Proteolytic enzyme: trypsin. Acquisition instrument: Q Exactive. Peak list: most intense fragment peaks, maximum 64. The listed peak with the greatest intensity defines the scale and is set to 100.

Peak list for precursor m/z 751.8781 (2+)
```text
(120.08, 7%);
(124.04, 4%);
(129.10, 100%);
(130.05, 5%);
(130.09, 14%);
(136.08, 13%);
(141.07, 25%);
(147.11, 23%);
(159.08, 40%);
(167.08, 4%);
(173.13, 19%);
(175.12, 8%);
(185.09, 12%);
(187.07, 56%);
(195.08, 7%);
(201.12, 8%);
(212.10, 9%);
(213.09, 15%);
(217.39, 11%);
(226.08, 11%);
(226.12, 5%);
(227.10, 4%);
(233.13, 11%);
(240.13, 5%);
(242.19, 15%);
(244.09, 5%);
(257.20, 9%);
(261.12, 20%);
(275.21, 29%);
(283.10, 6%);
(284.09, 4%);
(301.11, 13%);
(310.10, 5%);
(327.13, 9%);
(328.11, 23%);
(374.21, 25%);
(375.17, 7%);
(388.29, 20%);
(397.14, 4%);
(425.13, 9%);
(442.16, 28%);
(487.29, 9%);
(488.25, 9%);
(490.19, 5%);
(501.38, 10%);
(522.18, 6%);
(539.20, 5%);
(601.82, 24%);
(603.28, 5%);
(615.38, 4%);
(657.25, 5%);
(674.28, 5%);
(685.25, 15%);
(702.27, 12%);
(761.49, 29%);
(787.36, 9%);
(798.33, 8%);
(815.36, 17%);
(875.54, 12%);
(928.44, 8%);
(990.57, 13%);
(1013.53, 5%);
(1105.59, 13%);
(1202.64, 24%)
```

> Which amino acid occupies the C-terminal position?
That is lysine (K).

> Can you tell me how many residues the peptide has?
Length: 13 residues.

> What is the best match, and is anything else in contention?
GENPDDNPYIIKK
Probability correct: 99%

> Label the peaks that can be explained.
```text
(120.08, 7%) [?];
(124.04, 4%) [?];
(129.10, 100%) [y1-H2O];
(130.05, 5%) [?];
(130.09, 14%) [y1-NH3];
(136.08, 13%) [imm(Y)];
(141.07, 25%) [?];
(147.11, 23%) [y1];
(159.08, 40%) [a2];
(167.08, 4%) [?];
(173.13, 19%) [?];
(175.12, 8%) [?];
(185.09, 12%) [?];
(187.07, 56%) [b2];
(195.08, 7%) [?];
(201.12, 8%) [?];
(212.10, 9%) [?];
(213.09, 15%) [?];
(217.39, 11%) [?];
(226.08, 11%) [?];
(226.12, 5%) [?];
(227.10, 4%) [?];
(233.13, 11%) [?];
(240.13, 5%) [?];
(242.19, 15%) [?];
(244.09, 5%) [?];
(257.20, 9%) [y2-H2O];
(261.12, 20%) [?];
(275.21, 29%) [y2];
(283.10, 6%) [b3-H2O];
(284.09, 4%) [b3-NH3];
(301.11, 13%) [b3];
(310.10, 5%) [?];
(327.13, 9%) [int(NPD)];
(328.11, 23%) [int(PDD)];
(374.21, 25%) [int(PYI)];
(375.17, 7%) [int(NPY)];
(388.29, 20%) [y3];
(397.14, 4%) [?];
(425.13, 9%) [?];
(442.16, 28%) [int(NPDD)];
(487.29, 9%) [int(PYII)];
(488.25, 9%) [int(NPYI)];
(490.19, 5%) [int(DNPY)];
(501.38, 10%) [y4];
(522.18, 6%) [?];
(539.20, 5%) [?];
(601.82, 24%) [y10++];
(603.28, 5%) [?];
(615.38, 4%) [int(PYIIK)];
(657.25, 5%) [?];
(674.28, 5%) [?];
(685.25, 15%) [?];
(702.27, 12%) [int(PDDNPY)];
(761.49, 29%) [y6];
(787.36, 9%) [?];
(798.33, 8%) [?];
(815.36, 17%) [?];
(875.54, 12%) [y7];
(928.44, 8%) [?];
(990.57, 13%) [y8];
(1013.53, 5%) [?];
(1105.59, 13%) [y9];
(1202.64, 24%) [y10]
```

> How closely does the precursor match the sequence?
theoretical_mz=751.8779; error=+0.2 ppm.

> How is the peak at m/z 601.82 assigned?
The peak at m/z 601.82 comes from y10++, that is, the last 10 residues (PDDNPYIIKK), charge 2+.

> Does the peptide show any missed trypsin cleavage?
1 (after K12).